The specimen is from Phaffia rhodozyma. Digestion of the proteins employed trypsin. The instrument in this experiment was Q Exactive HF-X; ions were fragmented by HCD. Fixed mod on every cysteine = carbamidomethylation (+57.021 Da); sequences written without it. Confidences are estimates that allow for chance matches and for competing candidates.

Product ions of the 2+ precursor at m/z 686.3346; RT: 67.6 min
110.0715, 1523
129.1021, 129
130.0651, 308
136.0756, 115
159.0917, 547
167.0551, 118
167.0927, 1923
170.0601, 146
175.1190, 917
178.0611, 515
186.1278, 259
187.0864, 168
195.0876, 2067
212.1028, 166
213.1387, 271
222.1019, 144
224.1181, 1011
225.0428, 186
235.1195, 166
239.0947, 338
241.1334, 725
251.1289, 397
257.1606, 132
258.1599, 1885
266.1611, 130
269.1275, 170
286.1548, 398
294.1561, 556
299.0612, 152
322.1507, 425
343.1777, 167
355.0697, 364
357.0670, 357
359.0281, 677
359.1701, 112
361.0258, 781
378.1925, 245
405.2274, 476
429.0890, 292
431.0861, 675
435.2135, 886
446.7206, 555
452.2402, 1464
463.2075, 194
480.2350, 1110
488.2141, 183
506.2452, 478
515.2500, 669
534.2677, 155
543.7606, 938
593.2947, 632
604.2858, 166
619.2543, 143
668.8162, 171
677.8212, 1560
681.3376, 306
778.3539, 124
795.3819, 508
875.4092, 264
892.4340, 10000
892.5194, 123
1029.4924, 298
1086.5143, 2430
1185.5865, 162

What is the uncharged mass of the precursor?
In daltons, 1370.655, from (m/z − 1.00728) × 2.

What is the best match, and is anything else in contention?
WVGHPNFEMVR, 0.99

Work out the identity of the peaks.
110.07 = imm. H | 159.09 = imm. W | 167.09 = internal GH-28 | 175.12 = y1 | 195.09 = internal GH | 212.10 = internal PN | 235.12 = internal HP | 257.16 = y2-17 | 258.16 = a2 | 286.15 = b2 | 294.16 = internal VGH | 343.18 = b3 | 359.17 = internal PNF | 405.23 = y3 | 446.72 = y7^2 | 452.24 = a4 | 480.24 = b4 | 488.21 = internal PNFE | 506.25 = y8-18^2 | 515.25 = y8^2 | 534.27 = y4 | 543.76 = y9^2 | 593.29 = y10^2 | 619.25 = internal PNFEM | 677.82 = p-17^2 | 681.34 = y5 | 778.35 = y6-17 | 795.38 = y6 | 875.41 = y7-17 | 892.43 = y7 | 1029.49 = y8 | 1086.51 = y9 | 1185.59 = y10

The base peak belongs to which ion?
It is y7 at m/z 892.4340: the last 7 residues (PNFEMVR), charge 1+.

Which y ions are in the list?
y1, y3, y4, y5, y6, y7, y8, y9 and y10.